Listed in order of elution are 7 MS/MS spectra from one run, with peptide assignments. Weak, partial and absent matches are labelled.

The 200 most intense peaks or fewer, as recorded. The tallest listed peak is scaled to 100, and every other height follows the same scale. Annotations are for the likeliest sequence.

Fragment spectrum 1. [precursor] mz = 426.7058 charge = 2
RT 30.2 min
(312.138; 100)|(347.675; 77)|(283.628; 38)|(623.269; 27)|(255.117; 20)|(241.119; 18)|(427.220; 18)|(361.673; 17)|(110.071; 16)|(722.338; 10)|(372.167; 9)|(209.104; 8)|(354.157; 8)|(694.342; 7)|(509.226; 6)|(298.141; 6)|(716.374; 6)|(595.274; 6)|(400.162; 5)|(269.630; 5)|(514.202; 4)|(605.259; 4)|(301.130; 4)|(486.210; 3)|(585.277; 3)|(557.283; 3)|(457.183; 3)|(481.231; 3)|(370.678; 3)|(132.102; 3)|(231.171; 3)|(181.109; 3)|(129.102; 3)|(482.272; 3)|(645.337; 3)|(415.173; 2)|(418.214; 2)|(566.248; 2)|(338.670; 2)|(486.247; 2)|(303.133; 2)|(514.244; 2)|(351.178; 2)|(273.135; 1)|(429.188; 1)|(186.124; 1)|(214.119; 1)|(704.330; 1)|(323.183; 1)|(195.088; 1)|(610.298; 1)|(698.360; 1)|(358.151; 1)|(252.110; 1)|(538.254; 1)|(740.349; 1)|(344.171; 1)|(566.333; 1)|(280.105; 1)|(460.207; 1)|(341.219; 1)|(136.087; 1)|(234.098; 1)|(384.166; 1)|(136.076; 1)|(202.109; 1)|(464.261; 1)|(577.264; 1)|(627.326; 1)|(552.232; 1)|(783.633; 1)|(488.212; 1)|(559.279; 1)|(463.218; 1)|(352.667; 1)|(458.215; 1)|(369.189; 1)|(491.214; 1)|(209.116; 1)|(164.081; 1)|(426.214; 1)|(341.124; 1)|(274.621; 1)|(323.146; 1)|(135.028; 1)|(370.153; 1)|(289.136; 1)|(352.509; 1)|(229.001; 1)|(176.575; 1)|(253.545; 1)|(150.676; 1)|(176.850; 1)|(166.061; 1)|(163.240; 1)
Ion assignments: nothing assigned
Call: no peptide assigned
Neutral mass: 851.397 Da
Seems to contain ions of: HAYHGGVL, 2+, precursor 427.22. Ions: y1 132.102, b2 209.104, y2 231.171, b3 372.167, y5 482.272, b4 509.226, b5 566.248, b6 623.269, y6 645.337, y7 716.374, b7 722.338

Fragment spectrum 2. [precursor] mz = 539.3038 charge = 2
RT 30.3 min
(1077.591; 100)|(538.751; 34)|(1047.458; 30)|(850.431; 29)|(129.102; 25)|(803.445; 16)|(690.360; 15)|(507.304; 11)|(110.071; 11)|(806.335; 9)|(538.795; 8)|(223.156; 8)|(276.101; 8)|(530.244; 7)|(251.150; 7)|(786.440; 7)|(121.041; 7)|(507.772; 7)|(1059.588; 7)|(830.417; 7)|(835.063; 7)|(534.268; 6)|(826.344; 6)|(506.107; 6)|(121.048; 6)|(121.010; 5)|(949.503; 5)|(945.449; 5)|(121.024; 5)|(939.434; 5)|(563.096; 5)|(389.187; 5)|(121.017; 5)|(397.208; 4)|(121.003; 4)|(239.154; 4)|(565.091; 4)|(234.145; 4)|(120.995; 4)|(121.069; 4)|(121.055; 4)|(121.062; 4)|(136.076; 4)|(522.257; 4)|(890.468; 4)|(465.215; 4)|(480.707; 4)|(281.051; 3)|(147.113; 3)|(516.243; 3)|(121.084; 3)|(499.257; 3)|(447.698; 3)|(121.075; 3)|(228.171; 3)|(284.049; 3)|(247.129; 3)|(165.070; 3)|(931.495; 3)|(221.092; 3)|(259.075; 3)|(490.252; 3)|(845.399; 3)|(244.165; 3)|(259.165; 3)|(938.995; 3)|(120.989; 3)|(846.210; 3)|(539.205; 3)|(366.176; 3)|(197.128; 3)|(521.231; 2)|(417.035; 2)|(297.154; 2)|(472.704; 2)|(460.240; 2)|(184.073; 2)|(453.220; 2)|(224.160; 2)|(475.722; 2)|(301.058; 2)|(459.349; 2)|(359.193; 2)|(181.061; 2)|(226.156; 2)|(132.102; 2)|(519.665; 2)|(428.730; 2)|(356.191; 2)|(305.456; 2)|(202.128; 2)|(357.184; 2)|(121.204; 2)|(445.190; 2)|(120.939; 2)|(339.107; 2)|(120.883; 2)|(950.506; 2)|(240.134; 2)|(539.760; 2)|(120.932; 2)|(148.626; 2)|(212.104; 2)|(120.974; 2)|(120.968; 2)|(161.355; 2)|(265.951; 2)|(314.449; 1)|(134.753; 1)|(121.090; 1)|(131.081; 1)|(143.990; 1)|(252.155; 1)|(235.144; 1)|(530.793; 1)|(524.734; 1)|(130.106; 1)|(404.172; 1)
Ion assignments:
y1	147.113
y7	850.431
y8	949.503
b2	228.171
b6	690.360
b7	803.445
b8	931.495
y1-18	129.102
y7-64	786.440
prec-64^2	507.304
prec-17^2	530.793
y1-18 isotope	130.106
y8 isotope	950.506
Call: KVSDIM[+15.9949]LQK
P(correct): 0.25
Not ruled out: KVSQVIM[+15.9949]EK (prob. 0.10)
The fragments do not clearly separate these candidates.
Neutral mass: 1076.593 Da

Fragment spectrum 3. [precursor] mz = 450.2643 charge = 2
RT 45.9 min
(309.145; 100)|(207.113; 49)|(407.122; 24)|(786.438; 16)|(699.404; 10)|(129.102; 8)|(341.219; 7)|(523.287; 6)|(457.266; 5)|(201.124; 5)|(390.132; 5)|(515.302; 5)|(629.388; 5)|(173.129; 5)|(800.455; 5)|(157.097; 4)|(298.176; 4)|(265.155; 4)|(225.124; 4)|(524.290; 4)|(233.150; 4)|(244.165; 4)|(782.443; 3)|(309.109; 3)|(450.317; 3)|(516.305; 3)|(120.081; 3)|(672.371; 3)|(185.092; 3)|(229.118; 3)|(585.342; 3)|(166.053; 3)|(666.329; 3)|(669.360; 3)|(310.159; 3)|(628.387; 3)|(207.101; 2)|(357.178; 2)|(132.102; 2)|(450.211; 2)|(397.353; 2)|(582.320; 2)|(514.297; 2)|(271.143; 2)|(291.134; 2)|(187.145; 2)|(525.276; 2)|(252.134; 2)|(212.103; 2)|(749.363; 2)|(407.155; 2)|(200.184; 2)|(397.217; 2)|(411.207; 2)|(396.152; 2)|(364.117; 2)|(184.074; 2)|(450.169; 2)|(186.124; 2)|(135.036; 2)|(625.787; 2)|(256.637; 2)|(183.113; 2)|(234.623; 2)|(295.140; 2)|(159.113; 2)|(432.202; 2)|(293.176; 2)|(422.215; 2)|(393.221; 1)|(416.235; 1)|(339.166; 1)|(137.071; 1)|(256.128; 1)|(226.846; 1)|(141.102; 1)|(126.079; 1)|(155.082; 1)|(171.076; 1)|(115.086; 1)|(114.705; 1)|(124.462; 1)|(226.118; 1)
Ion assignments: nothing assigned
Call: not identified
Neutral mass: 898.514 Da

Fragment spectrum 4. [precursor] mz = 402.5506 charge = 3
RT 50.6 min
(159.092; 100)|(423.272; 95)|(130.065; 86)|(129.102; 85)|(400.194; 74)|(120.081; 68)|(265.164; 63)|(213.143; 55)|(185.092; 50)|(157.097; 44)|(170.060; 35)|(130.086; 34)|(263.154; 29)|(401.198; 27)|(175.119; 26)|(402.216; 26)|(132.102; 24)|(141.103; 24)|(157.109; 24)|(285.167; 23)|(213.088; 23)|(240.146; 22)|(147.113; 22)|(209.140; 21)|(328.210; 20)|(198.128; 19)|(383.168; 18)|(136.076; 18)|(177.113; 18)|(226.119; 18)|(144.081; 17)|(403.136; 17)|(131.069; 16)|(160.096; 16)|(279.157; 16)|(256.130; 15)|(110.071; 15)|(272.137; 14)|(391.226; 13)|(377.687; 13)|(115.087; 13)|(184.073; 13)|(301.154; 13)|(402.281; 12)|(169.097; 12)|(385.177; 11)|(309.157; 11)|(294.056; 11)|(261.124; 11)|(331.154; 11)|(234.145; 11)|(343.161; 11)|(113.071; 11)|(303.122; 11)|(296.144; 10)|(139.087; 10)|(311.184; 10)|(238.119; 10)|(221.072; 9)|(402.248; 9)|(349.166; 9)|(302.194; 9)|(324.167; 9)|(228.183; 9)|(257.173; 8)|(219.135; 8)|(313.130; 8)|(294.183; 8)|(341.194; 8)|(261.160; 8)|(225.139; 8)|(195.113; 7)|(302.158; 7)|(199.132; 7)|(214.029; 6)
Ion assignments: nothing assigned
Call: unidentified
Neutral mass: 1204.630 Da

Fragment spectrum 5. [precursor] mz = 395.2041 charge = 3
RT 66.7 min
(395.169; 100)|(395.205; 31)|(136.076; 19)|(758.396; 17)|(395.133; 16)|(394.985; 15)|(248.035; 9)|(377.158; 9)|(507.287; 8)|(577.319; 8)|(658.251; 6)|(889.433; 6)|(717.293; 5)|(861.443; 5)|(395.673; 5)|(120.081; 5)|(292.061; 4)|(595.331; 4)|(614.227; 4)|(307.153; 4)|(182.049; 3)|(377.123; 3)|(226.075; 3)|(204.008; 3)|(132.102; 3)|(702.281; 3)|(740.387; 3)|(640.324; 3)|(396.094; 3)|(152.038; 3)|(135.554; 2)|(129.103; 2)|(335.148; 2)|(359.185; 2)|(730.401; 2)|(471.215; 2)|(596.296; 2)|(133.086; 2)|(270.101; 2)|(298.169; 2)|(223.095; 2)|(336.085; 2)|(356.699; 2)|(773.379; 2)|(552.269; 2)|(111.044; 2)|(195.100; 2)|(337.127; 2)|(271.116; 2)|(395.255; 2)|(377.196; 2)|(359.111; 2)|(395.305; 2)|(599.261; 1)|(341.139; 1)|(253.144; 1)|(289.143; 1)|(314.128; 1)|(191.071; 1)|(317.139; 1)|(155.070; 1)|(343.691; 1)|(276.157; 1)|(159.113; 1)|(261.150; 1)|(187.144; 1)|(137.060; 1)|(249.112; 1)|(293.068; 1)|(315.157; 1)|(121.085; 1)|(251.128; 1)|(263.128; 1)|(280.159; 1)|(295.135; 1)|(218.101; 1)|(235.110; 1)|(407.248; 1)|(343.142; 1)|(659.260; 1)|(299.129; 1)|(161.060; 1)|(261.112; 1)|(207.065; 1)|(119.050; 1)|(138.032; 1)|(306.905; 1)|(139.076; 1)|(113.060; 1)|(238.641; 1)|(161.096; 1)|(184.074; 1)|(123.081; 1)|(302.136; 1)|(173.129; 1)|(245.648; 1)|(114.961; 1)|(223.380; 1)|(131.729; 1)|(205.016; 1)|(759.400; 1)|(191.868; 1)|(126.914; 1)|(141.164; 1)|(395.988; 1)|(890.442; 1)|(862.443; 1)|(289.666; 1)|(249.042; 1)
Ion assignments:
y1	132.102
b3	407.248
b5	595.331
b5^2	298.169
b6	758.396
b7	889.433
b4-18^2	238.641
b5-18	577.319
b6-18	740.387
a6	730.401
a7	861.443
prec^3	395.205
immonium Y	136.076
b6 isotope	759.400
a7 isotope	862.443
b7 isotope	890.442
Call: RIHSTYMYL
P(correct): 0.85
Explained intensity: 25%
Protein match: Growth hormone-inducible transmembrane protein (GHITM, Q9H3K2)
Neutral mass: 1182.590 Da
Residues whose order the peaks leave open: R1-H3, S4-T5

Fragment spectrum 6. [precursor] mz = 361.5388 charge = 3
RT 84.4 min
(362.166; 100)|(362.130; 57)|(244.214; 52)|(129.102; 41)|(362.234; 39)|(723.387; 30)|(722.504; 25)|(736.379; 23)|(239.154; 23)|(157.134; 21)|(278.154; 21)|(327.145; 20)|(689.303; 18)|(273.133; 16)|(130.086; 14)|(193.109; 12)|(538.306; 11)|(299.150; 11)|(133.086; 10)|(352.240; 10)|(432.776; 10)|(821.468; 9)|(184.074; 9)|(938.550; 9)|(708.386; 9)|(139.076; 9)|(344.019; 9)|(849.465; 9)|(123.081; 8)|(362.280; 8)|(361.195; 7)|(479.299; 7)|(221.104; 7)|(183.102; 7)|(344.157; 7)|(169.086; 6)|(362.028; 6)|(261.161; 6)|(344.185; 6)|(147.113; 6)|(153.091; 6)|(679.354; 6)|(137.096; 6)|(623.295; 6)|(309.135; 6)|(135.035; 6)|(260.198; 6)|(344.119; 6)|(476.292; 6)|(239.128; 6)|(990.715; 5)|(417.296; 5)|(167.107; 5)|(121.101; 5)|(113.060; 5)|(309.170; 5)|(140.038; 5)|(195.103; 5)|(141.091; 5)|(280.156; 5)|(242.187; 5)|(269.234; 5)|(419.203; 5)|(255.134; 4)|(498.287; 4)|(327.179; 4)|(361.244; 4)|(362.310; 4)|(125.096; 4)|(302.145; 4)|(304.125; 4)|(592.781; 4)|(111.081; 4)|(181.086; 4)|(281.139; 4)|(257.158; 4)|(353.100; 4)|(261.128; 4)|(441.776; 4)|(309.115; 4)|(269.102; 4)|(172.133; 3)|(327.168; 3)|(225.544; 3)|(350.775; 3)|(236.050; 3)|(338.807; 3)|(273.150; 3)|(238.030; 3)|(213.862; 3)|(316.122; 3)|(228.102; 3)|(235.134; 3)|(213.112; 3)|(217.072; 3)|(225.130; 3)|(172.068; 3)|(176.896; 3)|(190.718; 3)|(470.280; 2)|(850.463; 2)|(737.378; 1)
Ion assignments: nothing assigned
Call: no confident match
Neutral mass: 1081.595 Da

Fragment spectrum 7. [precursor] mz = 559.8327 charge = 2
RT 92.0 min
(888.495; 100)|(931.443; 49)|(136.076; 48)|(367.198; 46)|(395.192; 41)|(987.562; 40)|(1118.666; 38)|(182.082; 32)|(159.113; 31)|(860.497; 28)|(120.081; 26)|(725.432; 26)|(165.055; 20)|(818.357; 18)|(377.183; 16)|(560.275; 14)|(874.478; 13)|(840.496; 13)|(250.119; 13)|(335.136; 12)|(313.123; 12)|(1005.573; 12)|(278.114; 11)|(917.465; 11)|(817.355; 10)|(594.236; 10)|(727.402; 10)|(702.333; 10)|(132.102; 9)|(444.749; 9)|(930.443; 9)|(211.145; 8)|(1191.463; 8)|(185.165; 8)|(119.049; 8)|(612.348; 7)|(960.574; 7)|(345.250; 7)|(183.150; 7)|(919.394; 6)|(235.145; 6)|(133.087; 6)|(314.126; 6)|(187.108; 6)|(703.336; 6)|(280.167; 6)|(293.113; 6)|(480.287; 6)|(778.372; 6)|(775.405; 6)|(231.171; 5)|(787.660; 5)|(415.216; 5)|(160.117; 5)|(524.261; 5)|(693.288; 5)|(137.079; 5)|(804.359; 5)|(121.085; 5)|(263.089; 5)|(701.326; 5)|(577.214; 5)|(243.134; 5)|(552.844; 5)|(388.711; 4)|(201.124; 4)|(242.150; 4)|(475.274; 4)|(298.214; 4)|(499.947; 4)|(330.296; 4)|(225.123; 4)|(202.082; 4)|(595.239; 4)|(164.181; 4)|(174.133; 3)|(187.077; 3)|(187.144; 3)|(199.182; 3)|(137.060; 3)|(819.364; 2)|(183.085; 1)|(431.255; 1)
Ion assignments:
y1	132.102
y2	231.171
y8	1005.573
b2	242.150
b5	612.348
b6	725.432
b7	888.495
b7^2	444.749
b8	987.562
y7-17	860.497
b2-17	225.123
immonium Y	136.076
immonium Y isotope	137.079
Call: IQDRVLYVL
P(correct): 0.90
Explained intensity: 30%
Protein match: Acyl carrier protein, mitochondrial (NDUFAB1, O14561)
Neutral mass: 1117.651 Da
Residues whose order the peaks leave open: D3-V5

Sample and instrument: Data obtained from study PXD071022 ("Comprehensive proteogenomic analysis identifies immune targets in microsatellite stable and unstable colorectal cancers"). The sample is from Homo sapiens. Conditions of this sample: material: primary tumor tissue (colon); clinical group: gastrointestinal stromal tumor; extract: HLA class I peptides (W6/32 immunoprecipitation). Prep note: protease digestion skipped. Which instrument? Orbitrap Ascend.